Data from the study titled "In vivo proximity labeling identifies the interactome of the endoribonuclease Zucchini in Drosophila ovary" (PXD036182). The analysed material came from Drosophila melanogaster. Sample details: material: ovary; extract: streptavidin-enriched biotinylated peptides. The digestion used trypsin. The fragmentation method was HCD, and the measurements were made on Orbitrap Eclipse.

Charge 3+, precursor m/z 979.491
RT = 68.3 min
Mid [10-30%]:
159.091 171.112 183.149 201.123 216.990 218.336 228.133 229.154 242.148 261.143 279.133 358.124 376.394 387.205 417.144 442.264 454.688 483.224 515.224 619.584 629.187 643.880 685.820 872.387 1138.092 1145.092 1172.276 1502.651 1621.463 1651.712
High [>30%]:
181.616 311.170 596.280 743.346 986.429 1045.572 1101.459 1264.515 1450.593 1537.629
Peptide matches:
- AGISLNDKFVKLISWYDNEFGYSNR 99%
Modified residues: none; Molecular formula: C135H198N34O40; Calculated monoisotopic mass: 2935.4505 Da; Share of listed intensity explained: 58%; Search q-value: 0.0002; Order not fixed by the main ion series: A1-I3, S4-L5, N6-V10, K11-L12, G21-R25
Peaks accounted for: y12+ (1537.629), y8+ (986.429), y10+ (1264.515), y9+ (1101.459), b10+ (1045.572), y6+ (743.346), y11+ (1450.593), b4-H2O+ (311.170), y5+ (596.280), immonium W (159.091), b12++ (643.880), b3+ (242.148), internal IS (201.123), y7+ (872.387), internal GI (171.112), internal LN (228.133), b5+ (442.264)